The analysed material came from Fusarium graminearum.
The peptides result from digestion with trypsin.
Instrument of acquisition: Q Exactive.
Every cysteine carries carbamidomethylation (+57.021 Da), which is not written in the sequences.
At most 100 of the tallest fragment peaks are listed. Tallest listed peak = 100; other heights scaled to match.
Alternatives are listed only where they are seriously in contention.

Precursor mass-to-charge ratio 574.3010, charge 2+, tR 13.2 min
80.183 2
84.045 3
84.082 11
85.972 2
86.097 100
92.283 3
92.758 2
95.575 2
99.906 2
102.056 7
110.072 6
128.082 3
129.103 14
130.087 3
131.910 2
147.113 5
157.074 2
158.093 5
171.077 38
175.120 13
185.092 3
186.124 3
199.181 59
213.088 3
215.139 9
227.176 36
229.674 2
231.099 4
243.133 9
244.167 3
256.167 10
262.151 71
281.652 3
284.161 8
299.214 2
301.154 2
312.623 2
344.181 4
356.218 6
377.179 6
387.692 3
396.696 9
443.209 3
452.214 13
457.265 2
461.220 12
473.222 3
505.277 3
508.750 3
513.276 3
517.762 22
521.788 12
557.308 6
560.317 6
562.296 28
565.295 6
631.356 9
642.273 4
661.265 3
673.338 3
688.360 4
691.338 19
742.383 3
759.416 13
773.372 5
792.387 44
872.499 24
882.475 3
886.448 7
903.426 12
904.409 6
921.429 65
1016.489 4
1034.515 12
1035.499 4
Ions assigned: 175.12 y1 +R | 262.15 y2 +S | 377.18 y3 +D | 505.28 y4 +K | 562.30 y5 +G | 281.65 y5++ | 691.34 y6 +E | 792.39 y7 +T | 396.70 y7++ | 921.43 y8 +E | 461.22 y8++ | 1034.52 y9 +L | 517.76 y9++ | 227.18 b2 +IL | 356.22 b3 +E | 457.27 b4 +T | 886.45 b8 | 158.09 y1-NH3 | 387.69 y7-H2O++ | 903.43 y8-H2O | 904.41 y8-NH3 | 452.21 y8-H2O++ | 508.75 y9-H2O++ | 199.18 a2 | 565.30 prec-H2O++ | 186.12 internal GK | 213.09 internal ET-H2O | 215.14 internal LE-CO | 231.10 internal ET | 243.13 internal LE | 301.15 internal GKD | 344.18 internal LET | 473.22 internal LETE | 84.05 Imm-E-H2O | 84.08 Imm-K-NH3 | 86.10 Imm-L/I | 102.06 Imm-E
Matches:
* ILETEGKDSR - very strong, 99%
Modifications: none | Elemental formula: C47H82N14O19 | Mass error: -0.5 ppm | From protein: G domain-containing protein (FUG_LOCUS616, A0A2H3FLC7) | Position in protein: 177-186 | Measured neutral mass: 1146.587 Da | Order not shown by the fragments: none